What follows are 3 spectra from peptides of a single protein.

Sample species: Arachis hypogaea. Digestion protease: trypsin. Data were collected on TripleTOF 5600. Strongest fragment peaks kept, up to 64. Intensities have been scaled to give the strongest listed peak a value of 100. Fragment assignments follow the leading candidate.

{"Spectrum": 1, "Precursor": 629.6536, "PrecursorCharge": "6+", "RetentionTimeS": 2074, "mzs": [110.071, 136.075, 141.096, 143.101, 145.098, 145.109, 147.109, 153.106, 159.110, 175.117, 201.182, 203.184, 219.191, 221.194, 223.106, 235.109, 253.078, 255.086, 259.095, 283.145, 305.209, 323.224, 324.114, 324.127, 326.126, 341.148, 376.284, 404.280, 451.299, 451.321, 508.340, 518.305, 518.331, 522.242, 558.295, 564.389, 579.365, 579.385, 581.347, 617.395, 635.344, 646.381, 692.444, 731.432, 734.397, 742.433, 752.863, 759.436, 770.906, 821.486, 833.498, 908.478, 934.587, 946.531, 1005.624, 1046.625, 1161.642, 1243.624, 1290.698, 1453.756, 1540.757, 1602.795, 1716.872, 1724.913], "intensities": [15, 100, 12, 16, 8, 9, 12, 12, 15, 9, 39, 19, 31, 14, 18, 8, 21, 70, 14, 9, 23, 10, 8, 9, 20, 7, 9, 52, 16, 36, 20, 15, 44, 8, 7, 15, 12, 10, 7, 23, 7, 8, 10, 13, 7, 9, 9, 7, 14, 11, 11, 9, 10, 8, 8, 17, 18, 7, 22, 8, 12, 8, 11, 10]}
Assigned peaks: 136.075 [imm. Y], 376.284 [a1], 404.280 [b1], 451.321 [y1], 508.340 [y2], 518.331 [b2], 617.395 [b3], 731.432 [b4], 770.906 [y11^2], 833.498 [y5], 946.531 [b6], 1046.625 [y7], 1161.642 [y8], 1243.624 [b9-H2O], 1290.698 [y9], 1453.756 [y10], 1724.913 [y13]
ID: [iTRAQ8plex]-VNVNNTEGEFYQYSVALSYEDGRPVEGK[iTRAQ8plex]
Confidence in the match: almost certain, 99%

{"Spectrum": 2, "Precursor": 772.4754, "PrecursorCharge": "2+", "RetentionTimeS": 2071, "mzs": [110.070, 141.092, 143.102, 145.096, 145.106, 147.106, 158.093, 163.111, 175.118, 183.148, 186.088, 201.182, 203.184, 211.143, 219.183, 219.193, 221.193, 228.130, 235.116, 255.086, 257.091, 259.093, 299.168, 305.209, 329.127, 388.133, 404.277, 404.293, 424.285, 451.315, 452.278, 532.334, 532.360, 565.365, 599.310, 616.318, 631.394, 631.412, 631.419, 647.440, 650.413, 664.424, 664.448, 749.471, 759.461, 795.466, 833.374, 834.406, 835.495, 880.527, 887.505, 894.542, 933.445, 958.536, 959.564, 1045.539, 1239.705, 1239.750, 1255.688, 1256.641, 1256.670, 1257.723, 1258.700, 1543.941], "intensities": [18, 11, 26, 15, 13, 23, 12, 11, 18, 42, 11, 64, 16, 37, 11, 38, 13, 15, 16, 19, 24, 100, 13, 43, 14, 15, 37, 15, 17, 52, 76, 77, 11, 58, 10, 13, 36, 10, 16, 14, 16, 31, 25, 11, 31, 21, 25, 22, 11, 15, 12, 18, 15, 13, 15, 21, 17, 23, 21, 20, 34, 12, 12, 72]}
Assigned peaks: 305.209 [whole tag], 424.285 [a1], 451.315 [y1], 452.278 [b1], 565.365 [b2], 650.413 [y3], 664.424 [b3], 749.471 [y4], 795.466 [b4], 880.527 [y5], 894.542 [b5], 1543.941 [p]
ID: [iTRAQ8plex]-FLVMVAQK[iTRAQ8plex]
Confidence in the match: almost certain, 99%

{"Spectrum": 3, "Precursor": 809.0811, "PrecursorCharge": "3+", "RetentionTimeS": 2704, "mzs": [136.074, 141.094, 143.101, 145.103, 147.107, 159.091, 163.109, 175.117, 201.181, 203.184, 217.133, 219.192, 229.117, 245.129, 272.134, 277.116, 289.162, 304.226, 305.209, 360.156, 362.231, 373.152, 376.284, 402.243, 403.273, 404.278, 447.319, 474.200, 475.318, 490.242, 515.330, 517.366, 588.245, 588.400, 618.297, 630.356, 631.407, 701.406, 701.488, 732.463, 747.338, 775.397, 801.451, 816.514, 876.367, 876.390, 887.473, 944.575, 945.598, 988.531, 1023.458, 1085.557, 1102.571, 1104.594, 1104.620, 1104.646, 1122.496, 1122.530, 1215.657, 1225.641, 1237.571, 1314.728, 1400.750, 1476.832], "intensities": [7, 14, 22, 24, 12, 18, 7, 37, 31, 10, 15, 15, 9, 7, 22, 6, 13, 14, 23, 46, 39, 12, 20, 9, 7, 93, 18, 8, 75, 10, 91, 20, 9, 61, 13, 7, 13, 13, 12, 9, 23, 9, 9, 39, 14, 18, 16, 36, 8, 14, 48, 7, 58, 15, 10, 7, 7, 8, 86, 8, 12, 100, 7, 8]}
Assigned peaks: 175.117 [y1], 272.134 [y2-NH3], 289.162 [y2], 360.156 [int(PFD)], 362.231 [b1], 447.319 [a2], 475.318 [b2], 490.242 [y4], 588.400 [b3], 618.297 [y5], 701.488 [b4], 747.338 [y6], 816.514 [b5], 876.390 [y7], 944.575 [b6], 1023.458 [y8], 1122.530 [y9]
ID: [iTRAQ8plex]-GIIIDQPFDVFEEQNSNR
Confidence in the match: almost certain, 99%
Probable co-eluting peptide: [iTRAQ8plex]-VINTWADIINR, charge 2, m/z 809.96; its peaks: 402.243 [y3], 515.330 [y4], 517.366 [b2], 630.356 [y5], 631.407 [b3], 887.473 [y7], 1102.571 [y9], 1104.594 [b7], 1215.657 [y10]

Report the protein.
Protein argonaute (Ahy_A07g031552, A0A445C479).

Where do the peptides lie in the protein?
VNVNNTEGEFYQYSVALSYEDGRPVEGK (67-94), GIIIDQPFDVFEEQNSNR (522-539), FLVMVAQK (762-769).

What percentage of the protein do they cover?
Coverage by residue: 54 of 911 (6%).